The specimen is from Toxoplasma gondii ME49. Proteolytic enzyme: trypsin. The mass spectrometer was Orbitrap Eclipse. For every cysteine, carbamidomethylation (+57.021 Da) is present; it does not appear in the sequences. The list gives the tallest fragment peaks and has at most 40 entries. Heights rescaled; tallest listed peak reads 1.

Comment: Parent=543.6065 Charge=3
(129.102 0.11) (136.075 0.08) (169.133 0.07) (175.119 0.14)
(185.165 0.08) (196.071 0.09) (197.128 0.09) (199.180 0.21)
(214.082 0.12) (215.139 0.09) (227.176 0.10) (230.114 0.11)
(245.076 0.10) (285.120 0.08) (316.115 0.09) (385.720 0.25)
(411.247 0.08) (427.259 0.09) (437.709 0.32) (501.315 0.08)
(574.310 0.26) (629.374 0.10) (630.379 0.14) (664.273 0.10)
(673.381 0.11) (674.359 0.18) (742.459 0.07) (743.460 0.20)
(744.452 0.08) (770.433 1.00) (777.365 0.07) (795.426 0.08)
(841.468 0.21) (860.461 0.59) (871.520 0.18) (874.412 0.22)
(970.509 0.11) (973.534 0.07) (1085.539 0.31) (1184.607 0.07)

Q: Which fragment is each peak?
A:
175.119  y1 +R
411.247  y3 +VH
574.310  y4 +Y
673.381  y5 +V
770.433  y6 +P
385.720  y6++
841.468  y7 +A
970.509  y8 +E
1085.539  y9 +D
1184.607  y10 +V
214.082  b3-H2O
285.120  b4-H2O
169.133  PV-CO internal
197.128  PV internal
230.114  SAA internal
245.076  DE internal
316.115  DEA internal
136.075  imm. Y

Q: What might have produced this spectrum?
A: GSSAAAVDEAPVYVHR 0.99

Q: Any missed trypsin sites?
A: No site was missed.

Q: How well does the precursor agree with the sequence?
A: +1.4 ppm, based on a calculated m/z of 543.6058.

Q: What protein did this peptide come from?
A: Uncharacterized protein (TGME49_225230, S8GF15), residues 61 to 76.